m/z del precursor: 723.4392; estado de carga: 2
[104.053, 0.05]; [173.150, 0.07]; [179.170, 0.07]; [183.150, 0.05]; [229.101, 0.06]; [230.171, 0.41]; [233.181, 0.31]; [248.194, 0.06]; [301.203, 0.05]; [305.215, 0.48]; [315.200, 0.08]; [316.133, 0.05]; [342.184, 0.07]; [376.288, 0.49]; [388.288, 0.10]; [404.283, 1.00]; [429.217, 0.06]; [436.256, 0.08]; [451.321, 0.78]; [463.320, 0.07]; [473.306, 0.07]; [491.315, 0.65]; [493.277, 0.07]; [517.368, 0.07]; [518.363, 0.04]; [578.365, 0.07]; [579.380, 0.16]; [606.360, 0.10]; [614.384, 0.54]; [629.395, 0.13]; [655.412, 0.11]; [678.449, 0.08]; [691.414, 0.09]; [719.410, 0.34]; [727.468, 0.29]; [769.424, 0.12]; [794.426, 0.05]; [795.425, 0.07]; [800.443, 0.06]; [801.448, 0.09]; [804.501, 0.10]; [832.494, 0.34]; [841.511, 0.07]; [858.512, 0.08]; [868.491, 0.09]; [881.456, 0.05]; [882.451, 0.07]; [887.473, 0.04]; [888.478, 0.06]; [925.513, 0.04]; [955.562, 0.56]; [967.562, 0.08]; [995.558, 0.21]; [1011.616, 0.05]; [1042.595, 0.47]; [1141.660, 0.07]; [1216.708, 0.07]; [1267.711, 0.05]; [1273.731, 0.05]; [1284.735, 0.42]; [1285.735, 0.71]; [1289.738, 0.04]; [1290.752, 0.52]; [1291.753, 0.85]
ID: (+304.21)-VSPMLYK(+304.21)
Match confidence: 0.99
Calculated mass: 1444.8609 Da
Backbone bonds with an ion: 6 of 6
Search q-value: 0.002
From protein: Cullin-4A (CUL4A, Q13619)
Measured neutral mass: 1444.864 Da
Annotated peaks: y1 = 451.321, y2 = 614.384, y3 = 727.468, y4 = 858.512, y5 = 955.562, y6 = 1042.595, b1 = 404.283, b2 = 491.315, b4 = 719.410, b5 = 832.494, b6 = 995.558, b2-H2O = 473.306, a1 = 376.288, a2 = 463.320, a4 = 691.414, a5 = 804.501, a6 = 967.562, int(PM) = 229.101, int(SPM) = 316.133, int(PML) = 342.184, int(SPML) = 429.217, Imm-M = 104.053, intact tag = 305.215
Looks chimeric with: (+304.21)-MGIYVGAK(+304.21)/2 at m/z 723.94, with b2 = 493.277, y3 = 579.380, b3 = 606.360, y4 = 678.449, b4 = 769.424, y5 = 841.511, b5 = 868.491, b6 = 925.513, y7 = 1011.616

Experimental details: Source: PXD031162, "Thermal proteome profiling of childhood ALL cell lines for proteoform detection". Sample species: Homo sapiens. The sample: material: cells; health: childhood B cell precursor acute lymphoblastic leukemia; extract: soluble protein after heat treatment; fraction: 56. Proteolytic enzyme: trypsin. Setup: Q Exactive HF, HCD.